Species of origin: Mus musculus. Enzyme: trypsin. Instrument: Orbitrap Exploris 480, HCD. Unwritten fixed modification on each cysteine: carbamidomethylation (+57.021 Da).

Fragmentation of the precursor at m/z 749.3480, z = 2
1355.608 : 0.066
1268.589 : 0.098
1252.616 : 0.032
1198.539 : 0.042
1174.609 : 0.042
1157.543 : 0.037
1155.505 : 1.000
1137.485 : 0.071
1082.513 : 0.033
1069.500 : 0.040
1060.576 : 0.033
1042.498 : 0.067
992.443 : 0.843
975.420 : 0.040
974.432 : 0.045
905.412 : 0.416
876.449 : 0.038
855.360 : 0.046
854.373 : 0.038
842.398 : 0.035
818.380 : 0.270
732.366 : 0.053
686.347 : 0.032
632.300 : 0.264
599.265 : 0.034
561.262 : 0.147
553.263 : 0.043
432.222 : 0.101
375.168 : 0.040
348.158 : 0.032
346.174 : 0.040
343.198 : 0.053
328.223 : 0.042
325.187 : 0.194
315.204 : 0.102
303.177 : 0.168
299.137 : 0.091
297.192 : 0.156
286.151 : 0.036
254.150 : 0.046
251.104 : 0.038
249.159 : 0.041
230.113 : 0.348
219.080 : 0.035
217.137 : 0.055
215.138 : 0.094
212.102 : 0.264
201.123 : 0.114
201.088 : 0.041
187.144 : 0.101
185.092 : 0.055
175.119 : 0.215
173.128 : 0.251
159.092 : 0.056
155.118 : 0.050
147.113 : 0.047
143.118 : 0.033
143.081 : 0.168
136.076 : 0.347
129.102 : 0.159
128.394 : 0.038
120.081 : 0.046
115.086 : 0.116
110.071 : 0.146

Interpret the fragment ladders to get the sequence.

From precursor m/z 749.3480 and charge 2+, the neutral mass comes to 1496.681 Da.

y series, read from the C-terminus, starting from water plus a proton (19.018):
y1 175.119: +156.101 = R
y2 303.177: +128.058 = Q
y3 432.222: +129.045 = E
y4 561.262: +129.040 = E
y5 632.300: +71.038 = A
y6 818.380: +186.080 = W
y7 905.412: +87.032 = S
y8 992.443: +87.031 = S
y9 1155.505: +163.062 = Y
y10 1268.589: +113.084 = L/I
Subtract the last y ion from the whole peptide (MH+): 229.10 = perhaps Q + T (order unknown)

b fragments, read from the N-terminus, starting with one proton (1.007):
b2 143.081: +142.074 = maybe A + A
b3 230.113: +87.032 = S
b4 343.198: +113.085 = L/I

These steps get as far as <gap 142.074>SLYSSWAEEQR, leaving the gaps open. L = Leu or Ile.

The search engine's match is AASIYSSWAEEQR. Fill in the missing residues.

AA accounts for the 142.074 gap (calc. 142.074).
Total: 1496.690 Da calculated, 1496.681 Da from the precursor.

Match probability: 0.99
Matched peaks:
m/z 1155.505: y9+
m/z 992.443: y8+
m/z 905.412: y7+
m/z 230.113: b3+
m/z 136.076: Imm-Y
m/z 818.380: y6+
m/z 212.102: b3-H2O+
m/z 632.300: y5+
m/z 173.128: SI-CO internal
m/z 175.119: y1+
m/z 325.187: b4-H2O+
m/z 303.177: y2+
m/z 143.081: b2+
m/z 561.262: y4+
m/z 115.086: a2+
m/z 201.123: SI internal
m/z 315.204: a4+
m/z 432.222: y3+
m/z 1268.589: y10+
m/z 1137.485: y9-H2O+
m/z 159.092: Imm-W
m/z 343.198: b4+
m/z 974.432: y8-H2O+
m/z 201.088: AE internal
m/z 975.420: y8-NH3+
m/z 251.104: YS internal
m/z 286.151: y2-NH3+